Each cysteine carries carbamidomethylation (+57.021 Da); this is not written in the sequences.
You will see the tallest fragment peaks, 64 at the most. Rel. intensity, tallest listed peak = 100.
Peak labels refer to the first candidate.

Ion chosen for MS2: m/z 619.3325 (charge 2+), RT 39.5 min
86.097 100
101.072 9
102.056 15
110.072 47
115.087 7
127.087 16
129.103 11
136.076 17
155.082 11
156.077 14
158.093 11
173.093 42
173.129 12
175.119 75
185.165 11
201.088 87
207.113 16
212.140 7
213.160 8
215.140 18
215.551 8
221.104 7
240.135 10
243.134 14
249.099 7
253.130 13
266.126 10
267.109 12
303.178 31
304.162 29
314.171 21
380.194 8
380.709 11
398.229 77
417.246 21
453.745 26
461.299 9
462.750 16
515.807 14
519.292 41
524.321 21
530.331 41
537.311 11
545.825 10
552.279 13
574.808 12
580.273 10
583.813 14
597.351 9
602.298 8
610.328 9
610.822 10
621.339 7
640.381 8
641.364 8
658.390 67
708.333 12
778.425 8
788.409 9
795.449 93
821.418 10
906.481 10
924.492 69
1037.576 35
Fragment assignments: 175.119: y1+ | 304.162: y2+ | 417.246: y3+ | 530.331: y4+ | 658.390: y5+ | 795.449: y6+ | 398.229: y6++ | 924.492: y7+ | 462.750: y7++ | 1037.576: y8+ | 519.292: y8++ | 583.813: y9++ | 201.088: b2+ | 314.171: b3+ | 580.273: b5+ | 708.333: b6+ | 821.418: b7+ | 158.093: y1-NH3+ | 640.381: y5-H2O+ | 641.364: y5-NH3+ | 778.425: y6-NH3+ | 906.481: y7-H2O+ | 453.745: y7-H2O++ | 574.808: y9-H2O++ | 173.093: a2+ | 552.279: a5+ | 610.328: precursor-H2O++ | 610.822: precursor-NH3++ | 215.140: int. EI-CO | 243.134: int. EI | 249.099: int. EH-H2O | 266.126: int. HQ | 267.109: int. EH | 380.194: int. IEH | 86.097: immonium L/I | 101.072: immonium Q | 102.056: immonium E | 110.072: immonium H
Leading candidate: AEIEHQLLER
Probability: 0.50
Other possibilities: AELEHQLLER, probability 0.50
Leucine and isoleucine cannot be told apart here.
Neutral mass: 1236.650 Da

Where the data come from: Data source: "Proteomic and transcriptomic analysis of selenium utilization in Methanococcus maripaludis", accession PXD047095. Sample origin: Methanococcus maripaludis. Experimental condition: strain: JJ (DSM 2067); genome: CP026606; material: cells; medium: McSe medium. Enzyme used for proteolysis: trypsin. The spectra come from Q Exactive, and fragmentation was by HCD.